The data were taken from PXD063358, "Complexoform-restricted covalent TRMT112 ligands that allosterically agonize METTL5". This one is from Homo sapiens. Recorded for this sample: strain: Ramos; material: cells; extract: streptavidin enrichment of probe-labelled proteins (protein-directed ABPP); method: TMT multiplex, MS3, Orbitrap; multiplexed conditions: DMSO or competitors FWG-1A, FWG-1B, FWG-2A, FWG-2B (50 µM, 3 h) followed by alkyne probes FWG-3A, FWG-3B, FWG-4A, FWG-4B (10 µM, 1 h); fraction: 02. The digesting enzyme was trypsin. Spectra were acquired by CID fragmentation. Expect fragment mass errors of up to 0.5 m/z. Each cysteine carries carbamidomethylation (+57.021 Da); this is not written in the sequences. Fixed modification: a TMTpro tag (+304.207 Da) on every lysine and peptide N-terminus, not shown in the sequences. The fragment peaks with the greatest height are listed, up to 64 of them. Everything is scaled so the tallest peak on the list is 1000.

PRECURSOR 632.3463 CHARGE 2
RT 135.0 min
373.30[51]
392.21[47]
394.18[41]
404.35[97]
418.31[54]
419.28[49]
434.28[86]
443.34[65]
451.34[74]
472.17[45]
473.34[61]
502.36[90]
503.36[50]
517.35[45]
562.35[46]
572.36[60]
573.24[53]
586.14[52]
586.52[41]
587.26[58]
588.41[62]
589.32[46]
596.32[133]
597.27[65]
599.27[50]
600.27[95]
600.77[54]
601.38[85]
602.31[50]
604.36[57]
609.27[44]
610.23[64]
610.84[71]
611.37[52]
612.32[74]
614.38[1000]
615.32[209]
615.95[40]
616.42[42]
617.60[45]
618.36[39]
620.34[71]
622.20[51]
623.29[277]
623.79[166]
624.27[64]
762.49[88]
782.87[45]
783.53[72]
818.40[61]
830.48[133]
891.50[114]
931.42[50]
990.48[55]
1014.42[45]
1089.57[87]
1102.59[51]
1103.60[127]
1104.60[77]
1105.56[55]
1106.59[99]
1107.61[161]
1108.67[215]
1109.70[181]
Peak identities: 373.30 is y3 +VVR | 502.36 is y4 +E | 830.48 is y8 | 434.28 is b1 +E | 562.35 is b3 +AG | 762.49 is b5 +AE | 891.50 is b6 +E | 990.48 is b7 +V | 1089.57 is b8 +V | 614.38 is y5-NH3 | 623.29 is parent-H2O^2+ | 615.32 is y5-NH3 13C
Best candidate: EAGAEEVVR
Probability: 0.98
Not ruled out: none
Formula: C47[13C]7H91N13[15N]2O19 | Explained intensity: 38% | Bonds covered: 6 of 8 | Protein match: E3 ubiquitin-protein ligase Jade-2 (JADE2, Q9NQC1) | Measured neutral mass: 1262.678 Da